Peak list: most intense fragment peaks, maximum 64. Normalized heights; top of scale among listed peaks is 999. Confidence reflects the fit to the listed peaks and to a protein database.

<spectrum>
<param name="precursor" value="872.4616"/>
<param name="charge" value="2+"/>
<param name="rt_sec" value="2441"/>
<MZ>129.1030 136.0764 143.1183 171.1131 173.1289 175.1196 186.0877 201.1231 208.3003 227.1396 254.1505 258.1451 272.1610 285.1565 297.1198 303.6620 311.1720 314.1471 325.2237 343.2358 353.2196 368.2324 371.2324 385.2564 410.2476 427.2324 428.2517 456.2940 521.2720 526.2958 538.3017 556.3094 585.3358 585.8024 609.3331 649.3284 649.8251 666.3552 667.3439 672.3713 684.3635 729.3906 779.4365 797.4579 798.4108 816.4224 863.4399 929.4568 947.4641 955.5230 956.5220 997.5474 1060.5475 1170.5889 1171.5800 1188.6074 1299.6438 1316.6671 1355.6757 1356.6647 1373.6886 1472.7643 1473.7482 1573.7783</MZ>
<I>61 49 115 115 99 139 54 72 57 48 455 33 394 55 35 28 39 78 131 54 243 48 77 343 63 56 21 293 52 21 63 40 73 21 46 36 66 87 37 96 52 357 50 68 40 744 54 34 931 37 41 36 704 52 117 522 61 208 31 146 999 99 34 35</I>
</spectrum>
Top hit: GLTVGQQLMSGSEAPIR
Certainty: 0.99
Close rivals: nothing close
Elemental formula: C73H126N22O25S
Error: +5.8 ppm
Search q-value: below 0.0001
Order taken from the database: G1-L2, P15-I16
Peak identities: 1373.69 is y13; 947.46 is y9; 816.42 is y8; 1060.55 is y10; 1188.61 is y11; 254.15 is b3-18; 272.16 is b3; 729.39 is y7; 385.26 is y3; 456.29 is y4; 353.22 is b4-18; 1316.67 is y12; 1356.66 is y13-17; 175.12 is y1; 1171.58 is y11-17; 171.11 is b2; 143.12 is a2; 173.13 is int(TV-28); 1472.76 is y14; 672.37 is y6; 666.36 is b7-18; 314.15 is int(GQQ); 371.23 is b4; 585.34 is y5; 201.12 is int(TV); 797.46 is b8; 649.83 is y12-18^2; 538.30 is b6-18; 1299.64 is y12-17; 427.23 is int(GQQL); 285.16 is int(VGQ); 186.09 is int(GQ); 343.24 is a4; 1170.59 is y11-18; 684.36 is b7; 779.44 is b8-18; 368.23 is y3-17; 556.31 is b6; 798.41 is y8-18; 667.34 is b7-17; 929.46 is y9-18; 258.15 is int(TVG); 1355.68 is y13-18; 428.25 is b5; 585.80 is y11-18^2

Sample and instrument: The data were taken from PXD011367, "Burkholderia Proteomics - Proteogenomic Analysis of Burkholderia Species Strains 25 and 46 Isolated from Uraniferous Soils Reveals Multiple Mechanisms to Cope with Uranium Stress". organism=Burkholderia sp. H5.7(2011). Recorded for this sample: strain: SRS-46; genome: SAMN08567954; material: cells; treatment: uranyl nitrate; dose: 1000 µM uranium; time: 1 day; medium: 4 M medium with 0.04% yeast extract. The proteins underwent trypsin digestion. The instrument in this experiment was Q Exactive.